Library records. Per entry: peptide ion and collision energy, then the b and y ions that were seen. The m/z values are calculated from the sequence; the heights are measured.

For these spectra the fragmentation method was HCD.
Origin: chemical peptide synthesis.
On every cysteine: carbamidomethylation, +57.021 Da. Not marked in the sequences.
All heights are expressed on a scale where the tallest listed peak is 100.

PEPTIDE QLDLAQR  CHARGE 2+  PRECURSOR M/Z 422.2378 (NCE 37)
175.119  60 (y1);
242.150  3 (b2);
303.178  29 (y2);
374.215  97 (y3);
487.299  78 (y4);
602.326  100 (y5);
715.410  13 (y6)

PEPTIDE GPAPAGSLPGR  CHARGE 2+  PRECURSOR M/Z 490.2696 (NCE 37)
155.081  62 (b2);
175.119  5 (y1);
226.119  22 (b3);
323.171  2 (b4);
329.193  25 (y3);
377.714  34 (y8(2+));
442.277  8 (y4);
529.309  12 (y5);
586.331  80 (y6);
657.368  83 (y7);
754.421  100 (y8);
825.458  32 (y9)

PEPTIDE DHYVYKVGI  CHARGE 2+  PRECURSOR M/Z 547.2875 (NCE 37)
132.102  8 (y1);
189.123  13 (y2);
253.093  100 (b2);
288.192  2 (y3);
416.156  48 (b3);
416.287  11 (y4);
453.229  2 (b7(2+));
515.225  24 (b4);
579.350  8 (y5);
678.288  6 (b5);
678.419  3 (y6);
841.482  3 (y7)

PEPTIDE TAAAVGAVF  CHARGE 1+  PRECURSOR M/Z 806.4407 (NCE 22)
244.129  2 (b3);
265.155  2 (y2);
315.166  21 (b4);
393.213  4 (y4);
414.235  42 (b5);
471.256  17 (b6);
492.282  17 (y5);
542.293  100 (b7);
563.319  6 (y6);
634.356  5 (y7);
641.362  91 (b8)

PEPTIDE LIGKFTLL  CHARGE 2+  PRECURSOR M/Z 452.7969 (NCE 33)
132.102  40 (y1);
227.175  27 (b2);
245.186  19 (y2);
284.197  2 (b3);
412.292  5 (b4);
493.302  8 (y4);
559.360  7 (b5);
621.397  7 (y5);
660.408  57 (b6);
678.419  100 (y6);
773.492  14 (b7);
791.503  22 (y7)

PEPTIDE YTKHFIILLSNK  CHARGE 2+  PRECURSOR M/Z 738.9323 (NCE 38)
147.113  60 (y1);
261.156  100 (y2);
265.118  14 (b2);
348.188  99 (y3);
393.213  9 (b3);
395.716  9 (b6(2+));
452.258  11 (b7(2+));
461.272  51 (y4);
508.800  6 (b8(2+));
530.272  10 (b4);
542.829  20 (y9(2+));
574.356  39 (y5);
677.341  36 (b5);
687.440  34 (y6);
790.425  44 (b6);
800.524  30 (y7);
903.509  37 (b7);
947.592  37 (y8);
1016.593  26 (b8);
1084.651  26 (y9);
1129.677  4 (b9)

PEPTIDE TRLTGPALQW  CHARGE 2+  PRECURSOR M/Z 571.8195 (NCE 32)
205.097  31 (y1);
258.156  3 (b2);
313.685  8 (b6(2+));
333.156  11 (y2);
349.203  12 (b7(2+));
371.240  2 (b3);
405.745  7 (b8(2+));
446.240  1 (y3);
469.775  1 (b9(2+));
472.288  7 (b4);
529.309  14 (b5);
626.362  1 (b6);
671.351  1 (y6);
697.399  100 (b7);
810.483  68 (b8);
938.542  59 (b9)